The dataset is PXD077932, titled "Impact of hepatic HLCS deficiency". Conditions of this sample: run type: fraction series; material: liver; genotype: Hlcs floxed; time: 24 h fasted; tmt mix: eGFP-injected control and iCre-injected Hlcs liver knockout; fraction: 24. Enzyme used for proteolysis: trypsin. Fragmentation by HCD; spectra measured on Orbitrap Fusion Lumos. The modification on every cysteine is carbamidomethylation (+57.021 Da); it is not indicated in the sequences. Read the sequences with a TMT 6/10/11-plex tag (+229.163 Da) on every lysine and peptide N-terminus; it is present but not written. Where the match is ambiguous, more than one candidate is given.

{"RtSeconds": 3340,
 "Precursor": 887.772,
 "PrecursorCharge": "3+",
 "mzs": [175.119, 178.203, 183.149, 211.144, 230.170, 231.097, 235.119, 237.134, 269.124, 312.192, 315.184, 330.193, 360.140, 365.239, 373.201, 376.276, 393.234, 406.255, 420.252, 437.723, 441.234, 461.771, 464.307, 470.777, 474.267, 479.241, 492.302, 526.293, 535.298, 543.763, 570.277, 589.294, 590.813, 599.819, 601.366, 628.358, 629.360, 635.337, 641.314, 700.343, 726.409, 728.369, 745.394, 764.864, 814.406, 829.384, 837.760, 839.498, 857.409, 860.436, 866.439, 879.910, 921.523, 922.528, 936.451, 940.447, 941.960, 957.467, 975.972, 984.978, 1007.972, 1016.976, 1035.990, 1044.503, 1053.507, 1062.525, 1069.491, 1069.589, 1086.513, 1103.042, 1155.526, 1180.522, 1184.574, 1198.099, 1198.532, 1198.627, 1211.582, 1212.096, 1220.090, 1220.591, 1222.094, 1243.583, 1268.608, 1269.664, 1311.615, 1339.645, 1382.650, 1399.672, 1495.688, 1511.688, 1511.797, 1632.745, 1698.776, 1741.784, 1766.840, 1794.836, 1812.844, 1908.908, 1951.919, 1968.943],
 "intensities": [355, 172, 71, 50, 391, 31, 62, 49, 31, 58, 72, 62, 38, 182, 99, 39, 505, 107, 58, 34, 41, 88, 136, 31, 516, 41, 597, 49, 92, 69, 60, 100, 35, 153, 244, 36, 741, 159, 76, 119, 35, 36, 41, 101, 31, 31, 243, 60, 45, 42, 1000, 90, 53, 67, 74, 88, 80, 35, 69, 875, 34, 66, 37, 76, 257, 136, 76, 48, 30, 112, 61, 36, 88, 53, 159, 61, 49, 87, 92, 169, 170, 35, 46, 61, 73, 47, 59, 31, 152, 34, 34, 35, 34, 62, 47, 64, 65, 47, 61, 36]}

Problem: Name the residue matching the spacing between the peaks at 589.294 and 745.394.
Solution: The distance between the peaks is 156.100, which fits the residue mass of arginine (R), 156.101.

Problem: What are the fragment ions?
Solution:
p-CH4SO^3	866.44
y17-CH4SO^2	984.98
b3	629.36
b2	492.30
y4	474.27
b1	393.23
intact tag	230.17
y1	175.12
a3	601.37
a1	365.24
b9^2	635.34
b8^2	599.82
a2	464.31
y5	589.29
y6^2	373.20
b7^2	535.30
b6-H2O^2	461.77
int(PLTEEA)	641.31
b3^2	315.18
int(PL-CO)	183.15
b6-H2O	922.53
y17^2	1016.98
int(HP)	235.12
b9	1269.66
b8	1198.63
b5	839.50
int(PLTEE)	570.28
b5^2	420.25
int(PLT)	312.19
int(PL)	211.14
b7-H2O^2	526.29
int(VH)	237.13
b7	1069.59
y7-NH3	857.41
int(PLTE)	441.23
y6	745.39
int(TEE)	360.14
y6-NH3	728.37
y17-CH4SO	1968.94
b8-H2O^2	590.81
b4	726.41
y17-H2O^2	1007.97
b11	1511.80
y7^2	437.72
y12-CH4SO	1399.67
int(TE)	231.10
b6^2	470.78
y9-CH4SO	1086.51

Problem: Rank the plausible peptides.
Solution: YVHPLTEEAIEEM(ox)ERDGLER, 0.99